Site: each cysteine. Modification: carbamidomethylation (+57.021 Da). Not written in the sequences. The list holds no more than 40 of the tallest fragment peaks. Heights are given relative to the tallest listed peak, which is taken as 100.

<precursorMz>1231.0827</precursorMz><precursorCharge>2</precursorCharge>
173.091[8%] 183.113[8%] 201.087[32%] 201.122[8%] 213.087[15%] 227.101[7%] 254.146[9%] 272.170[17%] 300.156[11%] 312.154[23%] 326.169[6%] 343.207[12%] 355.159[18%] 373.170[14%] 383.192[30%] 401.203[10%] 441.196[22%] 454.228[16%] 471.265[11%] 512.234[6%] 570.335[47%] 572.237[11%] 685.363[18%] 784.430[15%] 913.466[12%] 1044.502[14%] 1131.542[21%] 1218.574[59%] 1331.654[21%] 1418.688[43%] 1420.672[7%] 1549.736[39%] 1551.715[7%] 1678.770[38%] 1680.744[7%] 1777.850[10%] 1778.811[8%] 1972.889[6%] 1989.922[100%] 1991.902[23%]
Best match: AEVTAPDVEMSLSSMEVDVQAPR [99%]
Mods: none
Calculated mass: 2460.1512 Da
Intensity explained: 86%
Bond coverage: 19 of 22
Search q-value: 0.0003
Protein match: Protein AHNAK2 (AHNAK2, Q8IVF2)
Position in protein: 2600-2622
Stretches of unproven order: A1-E2, P6-D7, P22-R23
Marked peaks:
173.091[8%] [a2] 183.113[8%] [VT-H2O internal] 201.087[32%] [b2] 201.122[8%] [VT internal] 213.087[15%] [PD internal] 227.101[7%] [none] 254.146[9%] [none] 272.170[17%] [y2] 300.156[11%] [b3] 312.154[23%] [PDV internal] 326.169[6%] [none] 343.207[12%] [y3] 355.159[18%] [none] 373.170[14%] [none] 383.192[30%] [b4-H2O] 401.203[10%] [b4] 441.196[22%] [PDVE internal] 454.228[16%] [b5-H2O] 471.265[11%] [y4] 512.234[6%] [none] 570.335[47%] [y5] 572.237[11%] [PDVEM internal] 685.363[18%] [y6] 784.430[15%] [y7] 913.466[12%] [y8] 1044.502[14%] [y9] 1131.542[21%] [y10] 1218.574[59%] [y11] 1331.654[21%] [y12] 1418.688[43%] [y13] 1420.672[7%] [none] 1549.736[39%] [y14] 1551.715[7%] [none] 1678.770[38%] [y15] 1680.744[7%] [none] 1777.850[10%] [y16] 1778.811[8%] [none] 1972.889[6%] [b19-H2O] 1989.922[100%] [y18] 1991.902[23%] [none]

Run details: The analysed material came from Homo sapiens. The sample: material: cells; extract: streptavidin pull-down of biotinylated proteins. The proteins were cleaved with trypsin. The mass spectrometer was Q Exactive HF. These are deconvoluted peaks, so an ion of higher charge, the precursor included, can appear at its 1+ m/z.